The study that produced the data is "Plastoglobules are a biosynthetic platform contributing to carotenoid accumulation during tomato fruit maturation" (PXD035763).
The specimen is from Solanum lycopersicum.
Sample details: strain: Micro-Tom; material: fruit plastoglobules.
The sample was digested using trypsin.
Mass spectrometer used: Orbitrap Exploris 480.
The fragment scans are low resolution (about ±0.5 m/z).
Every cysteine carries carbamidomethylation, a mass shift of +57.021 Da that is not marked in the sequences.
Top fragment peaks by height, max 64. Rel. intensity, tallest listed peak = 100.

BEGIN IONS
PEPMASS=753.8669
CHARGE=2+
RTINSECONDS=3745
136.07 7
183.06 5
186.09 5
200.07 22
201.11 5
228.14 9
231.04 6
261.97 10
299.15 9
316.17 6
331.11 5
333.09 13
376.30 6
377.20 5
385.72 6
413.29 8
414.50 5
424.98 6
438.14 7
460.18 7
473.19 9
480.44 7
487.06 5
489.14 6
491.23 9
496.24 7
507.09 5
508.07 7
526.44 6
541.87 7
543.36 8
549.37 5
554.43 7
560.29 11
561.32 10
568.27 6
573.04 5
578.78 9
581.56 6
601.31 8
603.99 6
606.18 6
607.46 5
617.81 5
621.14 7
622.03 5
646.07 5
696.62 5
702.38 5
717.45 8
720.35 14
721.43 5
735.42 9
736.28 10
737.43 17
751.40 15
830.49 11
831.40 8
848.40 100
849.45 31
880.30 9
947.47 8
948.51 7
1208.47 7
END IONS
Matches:
- NIANM[Oxidation]VPPYDQTK | 99%
Molecular formula: C65H103N17O22S
Monoisotopic mass: 1505.7184 Da
Precursor mass error: +0.5 ppm
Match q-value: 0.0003
From protein: Carbonic anhydrase (ca1, Q5NE21)
Taxon: Solanum lycopersicum
Order not shown by the fragments: N1-I2, P8-Y9, D10-K13
Ion assignments:
136.07	immonium Y
200.07	a2+
228.14	b2+
231.04	y2-NH3+
299.15	b3+
413.29	b4+
473.19	y4-H2O+
491.23	y4+
543.36	b5-NH3+
560.29	b5+
751.40	y6+
830.49	y7-H2O+
848.40	y7+
849.45	y7+ 13C
947.47	y8+
1208.47	y10+